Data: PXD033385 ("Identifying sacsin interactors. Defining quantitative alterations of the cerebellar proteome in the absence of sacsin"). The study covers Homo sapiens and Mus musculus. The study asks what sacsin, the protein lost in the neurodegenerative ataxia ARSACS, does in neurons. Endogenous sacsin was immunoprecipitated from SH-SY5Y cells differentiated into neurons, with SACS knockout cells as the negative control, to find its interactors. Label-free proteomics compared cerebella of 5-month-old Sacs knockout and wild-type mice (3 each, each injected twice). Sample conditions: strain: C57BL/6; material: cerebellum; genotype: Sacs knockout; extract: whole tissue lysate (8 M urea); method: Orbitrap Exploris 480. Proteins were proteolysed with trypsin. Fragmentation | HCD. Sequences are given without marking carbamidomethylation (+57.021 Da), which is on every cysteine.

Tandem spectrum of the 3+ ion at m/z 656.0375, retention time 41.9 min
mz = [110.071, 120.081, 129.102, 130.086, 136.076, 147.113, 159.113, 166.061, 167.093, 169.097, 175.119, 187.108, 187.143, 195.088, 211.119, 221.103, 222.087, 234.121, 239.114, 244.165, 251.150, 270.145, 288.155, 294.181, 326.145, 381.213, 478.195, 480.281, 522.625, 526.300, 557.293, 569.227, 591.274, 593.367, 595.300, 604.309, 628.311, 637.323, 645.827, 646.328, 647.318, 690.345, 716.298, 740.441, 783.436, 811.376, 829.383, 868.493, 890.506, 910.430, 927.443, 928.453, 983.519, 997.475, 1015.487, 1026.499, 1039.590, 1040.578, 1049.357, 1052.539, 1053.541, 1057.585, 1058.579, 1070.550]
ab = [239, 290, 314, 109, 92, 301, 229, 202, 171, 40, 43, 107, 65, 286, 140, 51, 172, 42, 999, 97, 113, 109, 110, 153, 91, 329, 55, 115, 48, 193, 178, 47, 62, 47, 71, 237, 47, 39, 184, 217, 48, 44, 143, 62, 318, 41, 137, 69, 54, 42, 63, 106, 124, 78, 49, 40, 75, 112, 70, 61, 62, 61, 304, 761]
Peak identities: 147.11 -> y1 | 526.30 -> y5 | 1039.59 -> y10 | 783.44 -> y16^2 | 890.51 -> y18^2 | 187.11 -> b2 | 288.16 -> b3 | 129.10 -> y1-H2O | 130.09 -> y1-NH3 | 169.10 -> b2-H2O | 270.15 -> b3-H2O | 480.28 -> b5-H2O | 159.11 -> a2
Sequence: SVTLPASSALSANKIPGPQK
Posterior probability: 90%
Mods: none
Monoisotopic mass: 1965.0895 Da
Matched intensity: 22%
Observed mass: 1965.091 Da
Order not shown by the fragments: S1-V2, P5-L10, S11-I15, P16-Q19